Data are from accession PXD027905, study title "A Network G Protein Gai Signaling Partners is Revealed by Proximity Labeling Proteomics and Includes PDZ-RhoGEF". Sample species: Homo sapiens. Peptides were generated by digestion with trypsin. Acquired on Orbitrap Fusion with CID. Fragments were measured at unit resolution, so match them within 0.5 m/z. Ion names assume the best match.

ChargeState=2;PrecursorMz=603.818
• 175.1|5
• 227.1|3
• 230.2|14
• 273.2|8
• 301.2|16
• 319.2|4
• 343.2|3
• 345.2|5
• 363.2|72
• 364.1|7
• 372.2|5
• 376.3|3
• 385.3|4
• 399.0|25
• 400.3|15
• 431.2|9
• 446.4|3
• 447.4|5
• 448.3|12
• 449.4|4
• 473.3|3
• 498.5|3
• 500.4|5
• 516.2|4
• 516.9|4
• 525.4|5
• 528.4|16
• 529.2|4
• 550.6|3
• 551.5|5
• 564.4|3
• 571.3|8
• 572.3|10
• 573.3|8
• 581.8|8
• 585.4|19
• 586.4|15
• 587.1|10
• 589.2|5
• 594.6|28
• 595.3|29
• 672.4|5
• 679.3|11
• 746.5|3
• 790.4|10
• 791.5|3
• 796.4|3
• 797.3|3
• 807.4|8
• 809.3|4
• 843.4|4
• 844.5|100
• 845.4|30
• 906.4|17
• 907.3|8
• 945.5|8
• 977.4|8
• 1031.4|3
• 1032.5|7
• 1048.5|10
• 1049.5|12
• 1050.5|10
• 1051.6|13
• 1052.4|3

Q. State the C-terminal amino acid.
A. Residue: arginine (R).

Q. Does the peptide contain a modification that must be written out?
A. Yes, namely a TMT 6/10/11-plex tag on the N-terminus.

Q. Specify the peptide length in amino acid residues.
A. 10 residues in total.

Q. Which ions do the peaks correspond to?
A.
m/z 175.1: y1
m/z 363.2: y3
m/z 679.3: y7
m/z 807.4: y8
m/z 906.4: y9
m/z 301.2: b1
m/z 400.3: b2
m/z 528.4: b3
m/z 585.4: b4
m/z 672.4: b5
m/z 844.5: b7
m/z 945.5: b8
m/z 1032.5: b9
m/z 345.2: y3-H2O
m/z 790.4: y8-NH3
m/z 273.2: a1
m/z 372.2: a2
m/z 500.4: a3
m/z 594.6: precursor-H2O²⁺
m/z 364.1: y3 13C
m/z 529.2: b3 13C
m/z 791.5: y8-NH3 13C
m/z 845.4: b7 13C
m/z 907.3: y9 13C

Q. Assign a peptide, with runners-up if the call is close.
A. [+229.1629]-AVQGSGDTSR
Estimated confidence: almost certain, 99%

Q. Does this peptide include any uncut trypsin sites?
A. There are none.